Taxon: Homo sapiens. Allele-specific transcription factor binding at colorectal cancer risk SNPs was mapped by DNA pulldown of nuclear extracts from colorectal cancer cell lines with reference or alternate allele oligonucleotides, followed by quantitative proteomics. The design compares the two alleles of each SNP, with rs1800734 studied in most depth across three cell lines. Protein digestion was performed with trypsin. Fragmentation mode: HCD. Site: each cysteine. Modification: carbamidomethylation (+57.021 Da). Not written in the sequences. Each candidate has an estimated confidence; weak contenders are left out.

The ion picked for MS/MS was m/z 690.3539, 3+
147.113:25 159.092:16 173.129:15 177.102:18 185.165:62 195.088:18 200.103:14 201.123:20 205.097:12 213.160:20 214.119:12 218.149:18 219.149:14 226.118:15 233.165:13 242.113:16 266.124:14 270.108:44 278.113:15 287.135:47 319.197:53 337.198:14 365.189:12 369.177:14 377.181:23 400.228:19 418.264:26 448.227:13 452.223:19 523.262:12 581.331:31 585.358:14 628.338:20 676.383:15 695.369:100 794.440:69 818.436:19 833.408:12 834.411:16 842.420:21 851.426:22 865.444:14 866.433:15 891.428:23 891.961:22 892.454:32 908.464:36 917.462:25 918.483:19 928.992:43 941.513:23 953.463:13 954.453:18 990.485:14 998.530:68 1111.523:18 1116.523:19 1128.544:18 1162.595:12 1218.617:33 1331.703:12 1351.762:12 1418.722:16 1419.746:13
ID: [+43.0058]-DKVAGHSLGYGFVNYVTAK
Est. probability: 95%
Lower-ranked matches: none in contention
PTMs: carbamylation on the N-terminus
Chemical formula: C94H141N25O28
Monoisotopic mass: 2068.0378 Da
Matched intensity: 63%
Cleavages seen: 15 of 18
Measured neutral mass: 2068.040 Da
Order not fixed by the main ion series: D1-K2, A4-H6
Peaks accounted for: [(147.11, "y1"), (218.15, "y2"), (319.20, "y3"), (418.26, "y4"), (581.33, "y5"), (695.37, "y6"), (794.44, "y7"), (941.51, "y8"), (998.53, "y9"), (1218.62, "y11"), (1331.70, "y12"), (1418.72, "y13"), (842.42, "y16²⁺"), (891.96, "y17²⁺"), (287.14, "b2"), (851.43, "b8"), (908.46, "b9"), (1128.54, "b11"), (201.12, "y2-NH3"), (833.41, "y16-H2O²⁺"), (270.11, "b2-NH3"), (369.18, "b3-NH3"), (834.41, "b8-NH3"), (891.43, "b9-NH3"), (1111.52, "b11-NH3"), (917.46, "b17-H2O²⁺"), (953.46, "b18-NH3²⁺"), (177.10, "int(GF-CO)"), (195.09, "int(GH)"), (205.10, "int(GF)"), (214.12, "int(VN)"), (266.12, "int(AGH)"), (278.11, "int(NY)"), (377.18, "int(VNY)")]